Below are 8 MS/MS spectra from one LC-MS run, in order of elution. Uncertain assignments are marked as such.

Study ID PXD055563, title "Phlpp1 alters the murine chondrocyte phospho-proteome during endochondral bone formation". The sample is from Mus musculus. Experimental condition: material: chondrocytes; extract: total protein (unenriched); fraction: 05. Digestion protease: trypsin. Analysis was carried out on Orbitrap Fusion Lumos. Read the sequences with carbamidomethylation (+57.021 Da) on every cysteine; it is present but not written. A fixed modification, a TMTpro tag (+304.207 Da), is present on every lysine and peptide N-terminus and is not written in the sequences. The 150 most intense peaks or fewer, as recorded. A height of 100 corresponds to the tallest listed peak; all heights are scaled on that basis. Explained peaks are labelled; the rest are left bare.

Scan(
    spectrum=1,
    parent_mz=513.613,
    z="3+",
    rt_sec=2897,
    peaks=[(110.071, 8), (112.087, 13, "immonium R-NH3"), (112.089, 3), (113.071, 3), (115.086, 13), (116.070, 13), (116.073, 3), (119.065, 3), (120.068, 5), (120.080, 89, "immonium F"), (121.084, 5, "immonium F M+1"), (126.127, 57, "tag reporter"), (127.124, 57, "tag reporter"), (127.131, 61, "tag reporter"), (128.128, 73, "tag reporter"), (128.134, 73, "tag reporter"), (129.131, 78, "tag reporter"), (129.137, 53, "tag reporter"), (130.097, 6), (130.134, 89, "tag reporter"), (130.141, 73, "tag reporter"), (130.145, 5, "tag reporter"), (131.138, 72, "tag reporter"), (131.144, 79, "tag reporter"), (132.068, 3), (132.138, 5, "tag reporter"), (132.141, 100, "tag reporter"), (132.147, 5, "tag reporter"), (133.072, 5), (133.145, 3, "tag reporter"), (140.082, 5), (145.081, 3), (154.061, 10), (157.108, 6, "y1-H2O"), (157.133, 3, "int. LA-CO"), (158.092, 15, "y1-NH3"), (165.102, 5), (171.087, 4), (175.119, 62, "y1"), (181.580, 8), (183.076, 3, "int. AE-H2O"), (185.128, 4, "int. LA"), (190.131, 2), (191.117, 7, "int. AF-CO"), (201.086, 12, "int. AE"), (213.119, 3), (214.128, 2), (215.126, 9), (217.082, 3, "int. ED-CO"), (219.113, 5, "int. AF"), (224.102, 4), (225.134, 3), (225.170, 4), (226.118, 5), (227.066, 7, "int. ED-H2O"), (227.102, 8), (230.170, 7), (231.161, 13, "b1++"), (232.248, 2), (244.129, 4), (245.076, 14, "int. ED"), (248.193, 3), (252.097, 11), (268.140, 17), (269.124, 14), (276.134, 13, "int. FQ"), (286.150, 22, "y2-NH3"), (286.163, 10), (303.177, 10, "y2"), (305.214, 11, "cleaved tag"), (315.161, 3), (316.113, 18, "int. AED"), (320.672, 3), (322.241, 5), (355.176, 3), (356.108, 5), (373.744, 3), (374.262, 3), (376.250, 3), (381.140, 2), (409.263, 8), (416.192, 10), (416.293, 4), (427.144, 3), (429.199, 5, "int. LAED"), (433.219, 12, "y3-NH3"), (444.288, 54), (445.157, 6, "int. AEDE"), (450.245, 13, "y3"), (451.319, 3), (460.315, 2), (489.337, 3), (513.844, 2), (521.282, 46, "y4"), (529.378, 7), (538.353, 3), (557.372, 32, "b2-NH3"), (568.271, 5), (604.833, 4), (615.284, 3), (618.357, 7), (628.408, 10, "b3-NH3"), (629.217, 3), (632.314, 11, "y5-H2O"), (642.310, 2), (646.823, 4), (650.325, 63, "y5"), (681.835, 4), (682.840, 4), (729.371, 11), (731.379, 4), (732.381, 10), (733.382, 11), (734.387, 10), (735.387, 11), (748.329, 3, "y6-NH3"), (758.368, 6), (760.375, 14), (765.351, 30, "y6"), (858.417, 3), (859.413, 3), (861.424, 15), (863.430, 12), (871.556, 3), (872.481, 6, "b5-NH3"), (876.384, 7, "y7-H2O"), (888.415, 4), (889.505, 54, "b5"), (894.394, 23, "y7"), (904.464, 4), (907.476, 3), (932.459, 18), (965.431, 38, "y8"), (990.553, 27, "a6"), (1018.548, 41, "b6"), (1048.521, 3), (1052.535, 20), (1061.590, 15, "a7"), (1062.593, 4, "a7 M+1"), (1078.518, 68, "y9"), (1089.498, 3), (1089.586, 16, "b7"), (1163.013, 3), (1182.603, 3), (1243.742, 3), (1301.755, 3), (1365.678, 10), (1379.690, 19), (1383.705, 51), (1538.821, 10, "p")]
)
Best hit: RLAEDEAFQR
Certainty: 0.99
Theoretical neutral mass: 1537.8173 Da
Bonds covered: 9 of 9
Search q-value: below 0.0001
Species: Mus musculus

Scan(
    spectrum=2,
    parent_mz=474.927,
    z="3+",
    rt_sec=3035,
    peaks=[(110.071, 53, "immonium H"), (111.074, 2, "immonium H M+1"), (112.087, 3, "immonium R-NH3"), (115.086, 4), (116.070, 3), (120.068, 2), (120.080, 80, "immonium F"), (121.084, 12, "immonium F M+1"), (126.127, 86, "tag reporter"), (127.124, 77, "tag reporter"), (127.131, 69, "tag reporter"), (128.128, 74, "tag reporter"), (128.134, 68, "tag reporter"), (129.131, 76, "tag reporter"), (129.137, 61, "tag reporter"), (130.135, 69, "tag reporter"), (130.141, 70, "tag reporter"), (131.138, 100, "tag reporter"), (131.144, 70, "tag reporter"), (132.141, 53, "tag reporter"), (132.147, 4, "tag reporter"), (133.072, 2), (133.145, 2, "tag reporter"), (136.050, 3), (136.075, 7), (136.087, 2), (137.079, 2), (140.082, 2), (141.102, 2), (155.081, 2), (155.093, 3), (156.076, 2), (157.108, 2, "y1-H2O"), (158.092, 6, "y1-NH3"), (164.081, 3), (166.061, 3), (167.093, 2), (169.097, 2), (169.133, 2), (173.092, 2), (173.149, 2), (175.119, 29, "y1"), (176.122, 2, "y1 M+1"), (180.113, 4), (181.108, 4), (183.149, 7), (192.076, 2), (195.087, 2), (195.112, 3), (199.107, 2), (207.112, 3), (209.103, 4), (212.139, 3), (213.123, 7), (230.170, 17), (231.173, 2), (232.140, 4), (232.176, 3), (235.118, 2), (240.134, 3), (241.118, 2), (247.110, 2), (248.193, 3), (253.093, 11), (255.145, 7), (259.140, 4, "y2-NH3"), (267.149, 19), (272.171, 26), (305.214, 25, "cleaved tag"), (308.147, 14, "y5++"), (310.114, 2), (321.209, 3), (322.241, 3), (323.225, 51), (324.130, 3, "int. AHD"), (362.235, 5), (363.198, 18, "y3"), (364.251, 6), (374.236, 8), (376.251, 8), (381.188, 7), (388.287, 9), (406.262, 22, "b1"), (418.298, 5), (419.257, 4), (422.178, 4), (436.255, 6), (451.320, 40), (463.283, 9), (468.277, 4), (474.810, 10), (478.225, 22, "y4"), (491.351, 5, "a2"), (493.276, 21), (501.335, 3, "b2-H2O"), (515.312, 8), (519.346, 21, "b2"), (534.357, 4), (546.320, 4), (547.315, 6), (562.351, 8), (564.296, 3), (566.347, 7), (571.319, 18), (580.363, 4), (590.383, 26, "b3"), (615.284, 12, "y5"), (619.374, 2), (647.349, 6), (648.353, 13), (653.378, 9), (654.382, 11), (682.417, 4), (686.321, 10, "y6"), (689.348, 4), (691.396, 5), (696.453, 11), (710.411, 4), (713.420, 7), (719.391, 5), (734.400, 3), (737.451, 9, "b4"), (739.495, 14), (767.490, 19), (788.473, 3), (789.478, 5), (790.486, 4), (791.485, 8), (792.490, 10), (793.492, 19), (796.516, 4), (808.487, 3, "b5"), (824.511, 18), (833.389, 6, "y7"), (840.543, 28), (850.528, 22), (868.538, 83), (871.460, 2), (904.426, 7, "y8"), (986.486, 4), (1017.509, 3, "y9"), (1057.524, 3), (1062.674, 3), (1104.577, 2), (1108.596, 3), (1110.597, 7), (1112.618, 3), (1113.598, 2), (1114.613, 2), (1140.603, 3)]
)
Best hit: TIAFAHDSTR
Certainty: 0.99
Theoretical neutral mass: 1421.7588 Da
Bonds covered: 8 of 9
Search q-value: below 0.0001
Species: Mus musculus

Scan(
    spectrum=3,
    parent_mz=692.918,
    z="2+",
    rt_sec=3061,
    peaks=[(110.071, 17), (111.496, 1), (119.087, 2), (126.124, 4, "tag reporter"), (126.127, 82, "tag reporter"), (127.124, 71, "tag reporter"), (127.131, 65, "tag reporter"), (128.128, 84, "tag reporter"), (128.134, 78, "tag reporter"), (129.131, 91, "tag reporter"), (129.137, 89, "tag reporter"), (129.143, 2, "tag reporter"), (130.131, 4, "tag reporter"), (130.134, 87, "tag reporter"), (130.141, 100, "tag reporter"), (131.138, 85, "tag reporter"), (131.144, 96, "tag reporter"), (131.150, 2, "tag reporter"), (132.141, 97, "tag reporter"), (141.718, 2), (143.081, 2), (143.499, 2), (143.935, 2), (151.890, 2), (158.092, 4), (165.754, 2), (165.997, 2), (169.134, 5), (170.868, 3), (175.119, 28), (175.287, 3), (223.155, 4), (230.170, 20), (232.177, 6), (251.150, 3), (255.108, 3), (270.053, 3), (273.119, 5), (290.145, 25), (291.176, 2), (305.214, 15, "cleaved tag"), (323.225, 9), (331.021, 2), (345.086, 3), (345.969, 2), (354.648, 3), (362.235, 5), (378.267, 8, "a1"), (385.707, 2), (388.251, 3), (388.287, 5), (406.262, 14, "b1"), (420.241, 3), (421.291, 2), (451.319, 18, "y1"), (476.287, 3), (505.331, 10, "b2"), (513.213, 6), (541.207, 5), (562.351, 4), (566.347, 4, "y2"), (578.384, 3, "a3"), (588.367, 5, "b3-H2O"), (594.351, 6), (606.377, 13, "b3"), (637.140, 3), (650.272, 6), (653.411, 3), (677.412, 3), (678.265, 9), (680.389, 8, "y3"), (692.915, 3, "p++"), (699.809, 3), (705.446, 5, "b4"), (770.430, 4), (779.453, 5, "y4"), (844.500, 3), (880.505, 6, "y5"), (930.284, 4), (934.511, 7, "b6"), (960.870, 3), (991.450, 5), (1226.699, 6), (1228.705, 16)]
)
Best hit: TVTVNDK
Certainty: 0.99
Theoretical neutral mass: 1383.8219 Da
Bonds covered: 6 of 6
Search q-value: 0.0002
Species: Mus musculus

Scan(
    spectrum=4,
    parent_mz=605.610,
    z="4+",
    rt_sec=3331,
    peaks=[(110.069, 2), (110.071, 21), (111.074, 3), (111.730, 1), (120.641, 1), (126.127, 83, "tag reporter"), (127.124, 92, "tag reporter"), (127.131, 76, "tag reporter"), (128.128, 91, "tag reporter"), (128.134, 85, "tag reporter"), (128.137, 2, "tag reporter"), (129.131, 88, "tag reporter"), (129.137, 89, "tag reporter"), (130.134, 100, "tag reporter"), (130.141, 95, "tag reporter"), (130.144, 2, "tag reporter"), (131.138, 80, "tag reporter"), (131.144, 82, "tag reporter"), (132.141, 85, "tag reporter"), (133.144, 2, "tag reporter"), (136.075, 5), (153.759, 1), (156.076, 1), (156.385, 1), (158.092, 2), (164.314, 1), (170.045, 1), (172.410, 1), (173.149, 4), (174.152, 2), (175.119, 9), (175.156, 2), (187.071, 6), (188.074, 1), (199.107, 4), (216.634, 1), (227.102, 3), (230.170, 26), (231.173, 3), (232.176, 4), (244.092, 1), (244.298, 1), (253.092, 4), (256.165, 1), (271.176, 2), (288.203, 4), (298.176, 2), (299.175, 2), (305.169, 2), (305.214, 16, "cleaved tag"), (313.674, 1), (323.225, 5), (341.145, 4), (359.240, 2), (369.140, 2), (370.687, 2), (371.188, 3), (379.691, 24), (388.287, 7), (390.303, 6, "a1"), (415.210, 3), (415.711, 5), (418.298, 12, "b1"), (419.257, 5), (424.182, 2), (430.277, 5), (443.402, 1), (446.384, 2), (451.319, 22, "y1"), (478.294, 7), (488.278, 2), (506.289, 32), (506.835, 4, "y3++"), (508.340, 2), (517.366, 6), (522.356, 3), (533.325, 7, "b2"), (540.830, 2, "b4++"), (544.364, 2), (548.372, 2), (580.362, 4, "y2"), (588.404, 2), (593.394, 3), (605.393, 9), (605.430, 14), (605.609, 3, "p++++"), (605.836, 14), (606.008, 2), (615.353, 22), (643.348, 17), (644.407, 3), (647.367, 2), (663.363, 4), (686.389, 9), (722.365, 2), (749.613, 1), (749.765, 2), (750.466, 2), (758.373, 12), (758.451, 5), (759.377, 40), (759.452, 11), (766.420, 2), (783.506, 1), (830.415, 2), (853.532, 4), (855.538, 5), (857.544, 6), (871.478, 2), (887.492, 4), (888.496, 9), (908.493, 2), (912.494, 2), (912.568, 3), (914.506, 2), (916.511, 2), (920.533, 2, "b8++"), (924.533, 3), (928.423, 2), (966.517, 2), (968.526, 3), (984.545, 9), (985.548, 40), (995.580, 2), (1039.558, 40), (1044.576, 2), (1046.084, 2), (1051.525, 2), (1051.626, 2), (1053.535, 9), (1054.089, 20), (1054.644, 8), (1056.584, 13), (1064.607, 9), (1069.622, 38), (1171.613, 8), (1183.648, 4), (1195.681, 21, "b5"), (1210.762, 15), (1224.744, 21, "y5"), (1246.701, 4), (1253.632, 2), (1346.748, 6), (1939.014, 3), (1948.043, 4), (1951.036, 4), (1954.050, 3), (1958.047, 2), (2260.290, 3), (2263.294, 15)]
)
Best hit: LDKDDPDKEK
Certainty: 0.90
Theoretical neutral mass: 2418.4112 Da
Bonds covered: 7 of 9
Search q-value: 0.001
Species: Mus musculus
Probable second peptide in the scan: GGSHDAPENTLAAIR (3+), giving y1 175.119, y2 288.203, y3 359.240, b2 419.257, y4 430.277, b3 506.289, b4 643.348, y6 644.407, b5 758.373, y7 758.451, y8 887.492, y9 984.545

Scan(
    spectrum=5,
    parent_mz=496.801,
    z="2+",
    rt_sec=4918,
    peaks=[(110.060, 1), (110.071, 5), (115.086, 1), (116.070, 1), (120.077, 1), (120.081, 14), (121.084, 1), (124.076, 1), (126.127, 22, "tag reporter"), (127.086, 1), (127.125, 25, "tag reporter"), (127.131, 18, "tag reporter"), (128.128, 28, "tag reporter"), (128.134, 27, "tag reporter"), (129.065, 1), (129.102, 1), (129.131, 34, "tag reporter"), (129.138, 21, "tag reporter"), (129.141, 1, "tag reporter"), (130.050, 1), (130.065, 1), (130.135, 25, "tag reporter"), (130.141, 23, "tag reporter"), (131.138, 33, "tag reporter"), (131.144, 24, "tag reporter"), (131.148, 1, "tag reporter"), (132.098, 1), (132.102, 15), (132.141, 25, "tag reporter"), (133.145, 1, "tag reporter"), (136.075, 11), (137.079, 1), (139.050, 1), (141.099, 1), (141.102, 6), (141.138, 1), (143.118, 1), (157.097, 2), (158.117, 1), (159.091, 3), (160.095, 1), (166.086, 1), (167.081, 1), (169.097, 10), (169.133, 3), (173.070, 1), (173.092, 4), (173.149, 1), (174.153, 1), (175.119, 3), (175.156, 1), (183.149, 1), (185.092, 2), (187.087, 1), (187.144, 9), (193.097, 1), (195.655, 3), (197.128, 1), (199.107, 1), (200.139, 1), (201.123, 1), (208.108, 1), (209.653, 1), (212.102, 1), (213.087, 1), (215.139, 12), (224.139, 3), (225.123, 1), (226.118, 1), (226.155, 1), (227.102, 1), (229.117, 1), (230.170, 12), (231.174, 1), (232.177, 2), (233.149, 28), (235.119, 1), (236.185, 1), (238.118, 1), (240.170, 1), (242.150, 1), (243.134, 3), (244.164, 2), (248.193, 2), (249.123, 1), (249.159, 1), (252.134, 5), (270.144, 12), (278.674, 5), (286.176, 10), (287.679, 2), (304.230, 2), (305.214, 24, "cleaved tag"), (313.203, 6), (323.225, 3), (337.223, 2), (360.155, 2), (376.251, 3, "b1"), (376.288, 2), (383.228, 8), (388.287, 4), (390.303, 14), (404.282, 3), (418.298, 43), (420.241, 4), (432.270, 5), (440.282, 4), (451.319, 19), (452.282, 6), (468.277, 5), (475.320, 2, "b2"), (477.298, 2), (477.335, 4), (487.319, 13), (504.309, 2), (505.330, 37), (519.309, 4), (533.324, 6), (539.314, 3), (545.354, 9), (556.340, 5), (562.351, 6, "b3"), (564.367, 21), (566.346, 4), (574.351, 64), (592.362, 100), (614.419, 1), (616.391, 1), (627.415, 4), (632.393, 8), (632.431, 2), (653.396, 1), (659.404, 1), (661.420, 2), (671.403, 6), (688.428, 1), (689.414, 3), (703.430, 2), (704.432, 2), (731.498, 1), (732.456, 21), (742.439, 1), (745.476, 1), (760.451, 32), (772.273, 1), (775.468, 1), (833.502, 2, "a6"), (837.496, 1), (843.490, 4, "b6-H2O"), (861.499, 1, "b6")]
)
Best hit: AVSDLAL
Certainty: 0.40
Other candidates: DLVGAGR selected as M+1, probability 0.20; other, probability 0.40

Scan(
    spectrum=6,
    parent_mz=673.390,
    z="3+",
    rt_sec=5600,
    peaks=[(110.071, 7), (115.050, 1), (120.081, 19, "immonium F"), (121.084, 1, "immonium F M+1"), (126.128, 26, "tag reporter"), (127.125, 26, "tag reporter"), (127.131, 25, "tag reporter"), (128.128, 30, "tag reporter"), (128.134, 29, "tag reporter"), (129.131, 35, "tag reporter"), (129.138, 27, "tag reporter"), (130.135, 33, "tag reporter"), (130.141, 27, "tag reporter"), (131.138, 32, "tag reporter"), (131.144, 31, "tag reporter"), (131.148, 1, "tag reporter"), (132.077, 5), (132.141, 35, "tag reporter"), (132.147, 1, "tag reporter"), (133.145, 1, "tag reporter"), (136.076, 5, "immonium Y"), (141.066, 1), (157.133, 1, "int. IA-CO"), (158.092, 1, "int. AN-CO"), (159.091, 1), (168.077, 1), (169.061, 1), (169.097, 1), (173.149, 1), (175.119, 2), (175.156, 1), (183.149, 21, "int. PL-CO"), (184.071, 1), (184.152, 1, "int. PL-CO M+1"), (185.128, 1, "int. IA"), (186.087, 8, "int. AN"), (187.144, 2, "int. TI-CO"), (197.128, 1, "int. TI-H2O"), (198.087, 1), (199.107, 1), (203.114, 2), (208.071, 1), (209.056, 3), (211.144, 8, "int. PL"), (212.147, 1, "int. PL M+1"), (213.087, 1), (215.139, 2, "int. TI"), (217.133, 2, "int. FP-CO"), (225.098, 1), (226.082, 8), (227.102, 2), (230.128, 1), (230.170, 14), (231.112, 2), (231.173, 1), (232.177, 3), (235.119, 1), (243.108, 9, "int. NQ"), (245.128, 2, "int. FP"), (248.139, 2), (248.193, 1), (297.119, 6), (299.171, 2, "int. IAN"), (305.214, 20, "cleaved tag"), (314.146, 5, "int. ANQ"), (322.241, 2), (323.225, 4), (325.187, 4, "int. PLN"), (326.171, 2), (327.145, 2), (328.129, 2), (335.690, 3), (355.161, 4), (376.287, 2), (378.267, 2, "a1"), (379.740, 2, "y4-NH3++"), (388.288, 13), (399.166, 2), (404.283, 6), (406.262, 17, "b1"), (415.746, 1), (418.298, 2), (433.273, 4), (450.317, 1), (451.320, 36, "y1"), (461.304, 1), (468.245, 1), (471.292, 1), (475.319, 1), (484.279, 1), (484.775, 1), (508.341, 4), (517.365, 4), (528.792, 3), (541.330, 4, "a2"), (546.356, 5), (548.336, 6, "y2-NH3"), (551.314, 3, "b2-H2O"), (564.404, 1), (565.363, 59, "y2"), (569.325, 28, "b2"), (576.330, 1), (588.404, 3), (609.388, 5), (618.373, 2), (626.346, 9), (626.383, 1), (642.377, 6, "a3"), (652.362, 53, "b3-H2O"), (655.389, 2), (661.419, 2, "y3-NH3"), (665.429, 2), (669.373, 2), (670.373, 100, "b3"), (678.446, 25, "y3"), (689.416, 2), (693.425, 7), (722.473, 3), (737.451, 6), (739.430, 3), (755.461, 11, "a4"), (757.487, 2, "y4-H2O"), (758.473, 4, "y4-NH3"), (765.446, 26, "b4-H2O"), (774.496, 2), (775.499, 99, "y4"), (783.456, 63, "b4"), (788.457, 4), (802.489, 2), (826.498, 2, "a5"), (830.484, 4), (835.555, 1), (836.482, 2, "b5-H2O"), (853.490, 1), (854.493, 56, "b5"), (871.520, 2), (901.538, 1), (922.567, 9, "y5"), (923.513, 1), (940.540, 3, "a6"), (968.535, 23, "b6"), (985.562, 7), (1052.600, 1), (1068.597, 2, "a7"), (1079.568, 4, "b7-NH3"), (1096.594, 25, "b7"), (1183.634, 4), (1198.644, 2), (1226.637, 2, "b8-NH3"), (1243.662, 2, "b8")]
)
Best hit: TYTIANQFPLNK
Certainty: 0.99
Theoretical neutral mass: 2017.1494 Da
Bonds covered: 11 of 11
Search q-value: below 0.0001
Species: Mus musculus
Probable second peptide in the scan: QLFHPEQLITGK (3+), giving y2 508.341, b2 546.356, y3 609.388, b3 693.425, y4 722.473, b4 830.484, y5 835.555

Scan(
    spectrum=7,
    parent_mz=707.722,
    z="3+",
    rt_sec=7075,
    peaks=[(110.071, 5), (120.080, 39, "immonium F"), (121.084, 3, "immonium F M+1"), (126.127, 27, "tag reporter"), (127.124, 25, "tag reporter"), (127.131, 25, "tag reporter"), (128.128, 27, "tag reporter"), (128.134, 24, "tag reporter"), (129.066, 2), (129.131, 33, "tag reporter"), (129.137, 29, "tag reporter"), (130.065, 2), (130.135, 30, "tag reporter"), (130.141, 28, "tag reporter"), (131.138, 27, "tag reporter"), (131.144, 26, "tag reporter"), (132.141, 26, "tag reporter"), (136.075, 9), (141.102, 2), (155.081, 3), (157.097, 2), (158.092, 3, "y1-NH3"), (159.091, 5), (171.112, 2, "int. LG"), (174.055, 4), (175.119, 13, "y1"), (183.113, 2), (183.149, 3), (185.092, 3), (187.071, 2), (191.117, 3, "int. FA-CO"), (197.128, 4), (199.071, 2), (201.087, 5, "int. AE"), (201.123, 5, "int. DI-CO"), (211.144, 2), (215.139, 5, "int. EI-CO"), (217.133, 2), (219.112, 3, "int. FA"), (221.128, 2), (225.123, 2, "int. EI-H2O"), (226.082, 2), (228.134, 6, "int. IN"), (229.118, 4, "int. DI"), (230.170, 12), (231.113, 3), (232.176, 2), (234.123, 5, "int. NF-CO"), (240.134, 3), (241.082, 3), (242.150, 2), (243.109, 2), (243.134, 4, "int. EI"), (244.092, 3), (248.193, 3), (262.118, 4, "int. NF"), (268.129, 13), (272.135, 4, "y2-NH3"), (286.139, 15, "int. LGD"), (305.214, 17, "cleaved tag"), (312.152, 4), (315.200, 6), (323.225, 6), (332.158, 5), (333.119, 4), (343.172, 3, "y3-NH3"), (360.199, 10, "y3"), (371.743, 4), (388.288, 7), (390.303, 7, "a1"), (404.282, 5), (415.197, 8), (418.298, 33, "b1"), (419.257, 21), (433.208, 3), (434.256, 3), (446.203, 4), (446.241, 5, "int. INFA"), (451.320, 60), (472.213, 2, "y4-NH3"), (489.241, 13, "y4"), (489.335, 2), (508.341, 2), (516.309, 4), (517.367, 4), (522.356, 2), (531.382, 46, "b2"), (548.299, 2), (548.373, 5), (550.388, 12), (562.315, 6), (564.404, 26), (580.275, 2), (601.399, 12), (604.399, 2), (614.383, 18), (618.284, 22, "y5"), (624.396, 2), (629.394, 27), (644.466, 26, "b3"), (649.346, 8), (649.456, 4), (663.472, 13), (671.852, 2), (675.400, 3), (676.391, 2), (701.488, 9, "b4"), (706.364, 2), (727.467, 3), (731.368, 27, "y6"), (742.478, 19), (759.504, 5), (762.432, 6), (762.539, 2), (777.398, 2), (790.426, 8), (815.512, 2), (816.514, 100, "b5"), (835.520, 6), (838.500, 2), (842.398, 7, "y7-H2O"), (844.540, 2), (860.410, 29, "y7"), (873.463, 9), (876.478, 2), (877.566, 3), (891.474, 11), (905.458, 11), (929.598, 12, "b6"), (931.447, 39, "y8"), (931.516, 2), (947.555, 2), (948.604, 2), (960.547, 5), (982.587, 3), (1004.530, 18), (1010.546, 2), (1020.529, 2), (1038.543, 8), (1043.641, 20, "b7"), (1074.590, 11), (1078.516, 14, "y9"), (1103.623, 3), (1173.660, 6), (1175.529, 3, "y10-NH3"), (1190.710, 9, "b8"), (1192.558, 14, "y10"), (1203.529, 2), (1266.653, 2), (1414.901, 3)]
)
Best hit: IILGDINFAEIEEANR
Certainty: 0.99
Theoretical neutral mass: 2120.1438 Da
Bonds covered: 14 of 15
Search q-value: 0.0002
Species: Mus musculus

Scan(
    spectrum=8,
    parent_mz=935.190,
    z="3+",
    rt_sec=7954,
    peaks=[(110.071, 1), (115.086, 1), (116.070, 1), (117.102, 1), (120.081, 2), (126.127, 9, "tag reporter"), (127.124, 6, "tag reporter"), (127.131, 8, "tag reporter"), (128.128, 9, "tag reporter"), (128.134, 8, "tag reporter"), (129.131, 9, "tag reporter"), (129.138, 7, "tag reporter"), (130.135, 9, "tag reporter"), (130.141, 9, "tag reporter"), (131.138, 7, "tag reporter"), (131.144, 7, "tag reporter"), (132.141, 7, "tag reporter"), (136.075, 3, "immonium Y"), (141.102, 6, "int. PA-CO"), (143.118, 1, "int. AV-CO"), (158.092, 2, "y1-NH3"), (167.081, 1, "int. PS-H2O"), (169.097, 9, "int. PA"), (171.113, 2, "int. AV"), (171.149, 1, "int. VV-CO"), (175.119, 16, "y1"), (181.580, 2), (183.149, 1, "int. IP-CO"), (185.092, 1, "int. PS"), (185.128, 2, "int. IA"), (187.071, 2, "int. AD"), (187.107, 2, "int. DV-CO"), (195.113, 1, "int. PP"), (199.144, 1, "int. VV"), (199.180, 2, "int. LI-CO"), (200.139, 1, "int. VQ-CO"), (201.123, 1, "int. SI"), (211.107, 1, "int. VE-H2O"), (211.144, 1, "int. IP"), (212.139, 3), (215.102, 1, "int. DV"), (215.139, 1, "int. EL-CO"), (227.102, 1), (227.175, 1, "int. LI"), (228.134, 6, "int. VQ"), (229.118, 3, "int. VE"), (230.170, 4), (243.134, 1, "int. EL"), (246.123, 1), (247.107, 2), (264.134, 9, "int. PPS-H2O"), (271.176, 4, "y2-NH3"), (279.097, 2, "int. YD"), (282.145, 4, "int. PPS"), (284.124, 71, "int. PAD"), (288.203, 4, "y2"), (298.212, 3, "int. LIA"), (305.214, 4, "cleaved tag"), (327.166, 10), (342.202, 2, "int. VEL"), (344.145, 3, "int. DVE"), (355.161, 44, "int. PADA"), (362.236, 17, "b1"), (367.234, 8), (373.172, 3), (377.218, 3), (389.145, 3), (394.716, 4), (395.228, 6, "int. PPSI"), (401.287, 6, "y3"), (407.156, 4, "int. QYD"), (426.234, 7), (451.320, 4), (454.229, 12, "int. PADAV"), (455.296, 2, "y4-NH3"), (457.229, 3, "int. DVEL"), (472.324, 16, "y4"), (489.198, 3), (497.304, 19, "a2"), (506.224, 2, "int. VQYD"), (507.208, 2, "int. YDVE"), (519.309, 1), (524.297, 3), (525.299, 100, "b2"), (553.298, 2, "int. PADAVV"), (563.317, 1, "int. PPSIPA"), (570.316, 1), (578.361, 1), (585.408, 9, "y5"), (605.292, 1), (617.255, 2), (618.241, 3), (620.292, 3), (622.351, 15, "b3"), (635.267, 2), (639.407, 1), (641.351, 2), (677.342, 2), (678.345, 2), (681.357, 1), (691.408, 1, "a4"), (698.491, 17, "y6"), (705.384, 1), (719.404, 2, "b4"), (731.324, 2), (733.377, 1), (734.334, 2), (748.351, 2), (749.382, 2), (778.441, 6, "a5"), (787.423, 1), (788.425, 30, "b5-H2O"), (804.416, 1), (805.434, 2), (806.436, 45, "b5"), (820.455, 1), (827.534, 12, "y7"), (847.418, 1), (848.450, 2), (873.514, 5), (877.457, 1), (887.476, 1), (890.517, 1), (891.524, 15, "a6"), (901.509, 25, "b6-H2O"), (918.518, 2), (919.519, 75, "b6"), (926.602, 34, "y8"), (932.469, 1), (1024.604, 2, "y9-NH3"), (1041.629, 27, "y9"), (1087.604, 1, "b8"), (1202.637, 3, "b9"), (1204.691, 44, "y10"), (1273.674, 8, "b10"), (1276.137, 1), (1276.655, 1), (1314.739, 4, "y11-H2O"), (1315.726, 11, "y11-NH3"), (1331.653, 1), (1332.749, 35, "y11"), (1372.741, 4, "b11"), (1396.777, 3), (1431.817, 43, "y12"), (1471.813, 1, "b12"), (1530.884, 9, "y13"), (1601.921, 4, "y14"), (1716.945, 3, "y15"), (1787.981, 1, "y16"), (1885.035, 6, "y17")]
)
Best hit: GYPPSIPADAVVQYDVELIALIR
Certainty: 0.99
Theoretical neutral mass: 2802.5492 Da
Bonds covered: 22 of 22
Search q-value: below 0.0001
Species: Mus musculus